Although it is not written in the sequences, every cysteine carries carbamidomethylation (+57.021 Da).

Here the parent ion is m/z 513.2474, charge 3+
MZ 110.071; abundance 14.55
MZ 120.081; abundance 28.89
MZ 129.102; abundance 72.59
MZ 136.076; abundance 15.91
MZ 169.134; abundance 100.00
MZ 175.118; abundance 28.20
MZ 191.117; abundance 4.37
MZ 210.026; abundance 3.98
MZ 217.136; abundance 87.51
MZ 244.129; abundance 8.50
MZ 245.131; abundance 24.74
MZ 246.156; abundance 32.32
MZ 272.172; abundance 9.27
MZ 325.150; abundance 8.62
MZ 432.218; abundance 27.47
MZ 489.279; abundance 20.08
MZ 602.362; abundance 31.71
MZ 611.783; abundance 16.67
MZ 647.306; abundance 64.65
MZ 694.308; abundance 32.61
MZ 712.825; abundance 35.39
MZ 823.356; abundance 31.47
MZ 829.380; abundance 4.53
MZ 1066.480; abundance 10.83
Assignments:
  175.118 y1 +R
  246.156 y2 +A
  432.218 y4 +GE
  694.308 y6 +FD
  823.356 y7 +E
  1066.480 y9 +DK
  611.783 y11^2 +GV
  647.306 y12^2 +A
  712.825 y13^2 +M
  245.131 b2 +IM
  217.136 a2
  244.129 int(DK)
  120.081 F immonium
Sequence: IMAGVDKEFDGEAR
P(correct): 99%
Modified residues: none | Molecular formula: C65H104N18O23S | Calculated mass: 1536.7242 Da | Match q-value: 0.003 | Source protein: Energy-dependent translational throttle protein EttA (ettA, Q88Q24) | Protein positions: 51-64 | Observed mass: 1536.720 Da | Order not shown by the fragments: G4-V5, D6-K7, F9-D10, G11-E12

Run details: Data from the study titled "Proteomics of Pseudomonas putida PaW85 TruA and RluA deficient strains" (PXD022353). The sample was sourced from Pseudomonas putida KT2440. Recorded for this sample: strain: PaW85 (KT2440 isogenic); material: whole cells; genotype: wild type; medium: M9 glucose + casamino acids; time: mid-log phase. Enzyme used for proteolysis: trypsin. Data were collected on LTQ Orbitrap XL.